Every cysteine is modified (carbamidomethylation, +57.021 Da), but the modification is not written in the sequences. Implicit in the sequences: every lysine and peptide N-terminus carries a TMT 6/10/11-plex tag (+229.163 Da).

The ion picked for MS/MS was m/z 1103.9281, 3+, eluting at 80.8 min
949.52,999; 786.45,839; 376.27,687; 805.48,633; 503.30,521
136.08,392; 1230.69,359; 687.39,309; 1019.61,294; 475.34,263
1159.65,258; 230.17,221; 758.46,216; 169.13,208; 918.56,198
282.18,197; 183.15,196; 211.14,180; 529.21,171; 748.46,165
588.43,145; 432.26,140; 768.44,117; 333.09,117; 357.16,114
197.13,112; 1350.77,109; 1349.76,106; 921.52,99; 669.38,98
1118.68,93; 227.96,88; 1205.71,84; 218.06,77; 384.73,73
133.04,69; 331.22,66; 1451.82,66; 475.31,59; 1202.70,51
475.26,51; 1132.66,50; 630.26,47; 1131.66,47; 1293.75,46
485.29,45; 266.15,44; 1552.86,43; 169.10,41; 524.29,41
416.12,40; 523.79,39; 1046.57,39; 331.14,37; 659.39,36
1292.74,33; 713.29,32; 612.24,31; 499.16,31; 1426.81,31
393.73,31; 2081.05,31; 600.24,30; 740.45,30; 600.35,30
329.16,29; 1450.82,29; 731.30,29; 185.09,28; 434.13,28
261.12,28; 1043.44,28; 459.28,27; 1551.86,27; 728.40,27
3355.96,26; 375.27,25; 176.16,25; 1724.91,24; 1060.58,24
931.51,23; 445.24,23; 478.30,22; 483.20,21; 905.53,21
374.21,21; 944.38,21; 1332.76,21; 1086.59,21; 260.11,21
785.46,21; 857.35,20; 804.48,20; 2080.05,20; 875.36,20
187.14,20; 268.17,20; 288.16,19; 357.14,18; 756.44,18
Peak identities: {"376.27": "y1", "475.34": "y2", "588.43": "y3", "748.46": "y4", "805.48": "y5", "918.56": "y6", "1019.61": "y7", "1118.68": "y8", "1205.71": "y9", "1292.74": "y10", "1349.76": "y11", "1450.82": "y12", "1551.86": "y13", "2080.05": "y18", "331.22": "b1", "432.26": "b2", "503.30": "b3", "600.35": "b4", "687.39": "b5", "786.45": "b6", "949.52": "b7", "1046.57": "b8", "1159.65": "b9", "1230.69": "b10", "1426.81": "b12", "485.29": "b3-H2O", "669.38": "b5-H2O", "768.44": "b6-H2O", "931.51": "b7-H2O", "475.31": "a3", "659.39": "a5", "758.46": "a6", "921.52": "a7", "1131.66": "a9", "1202.70": "a10", "169.10": "internal-AP", "169.13": "internal-PV-CO", "183.15": "internal-PL-CO", "185.09": "internal-PS", "197.13": "internal-PV", "211.14": "internal-PL", "218.06": "internal-CG", "260.11": "internal-VC", "261.12": "internal-YP", "268.17": "internal-APV", "282.18": "internal-PLA", "288.16": "internal-SVT", "331.14": "internal-LGC", "333.09": "internal-CGD", "357.16": "internal-PVC", "374.21": "internal-YPL", "434.13": "internal-CGDT", "445.24": "internal-YPLA", "478.30": "internal-PLAPV", "529.21": "internal-PVCGD", "630.26": "internal-PVCGDT", "133.04": "Imm-C(cam)", "136.08": "Imm-Y", "230.17": "tag ion", "1132.66": "a9 iso1", "1293.75": "y10 iso1", "1350.77": "y11 iso1", "1552.86": "y13 iso1", "2081.05": "y18 iso1"}
Rank 1: TTAPSVYPLAPVCGDTTGSSVTLGCLVK (prob. 90%)
Theoretical neutral mass: 3308.7402 Da | Matched intensity: 90% | Bond coverage: 24 of 27 | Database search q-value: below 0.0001 | Neutral mass: 3308.762 Da | Order not shown by the fragments: P11-V12, C13-D15

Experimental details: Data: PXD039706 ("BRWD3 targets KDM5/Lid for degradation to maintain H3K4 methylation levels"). The sample was prepared from Drosophila melanogaster. Sample details: material: embryos; time: 18-24 h after egg laying; extract: anti-HA immunoprecipitation; mixed conditions: BRWD3-HA IP and Oregon-R control IP, 3 replicates each. The peptides come from proteins digested with trypsin. Instrument: Orbitrap Fusion (fragmentation by HCD).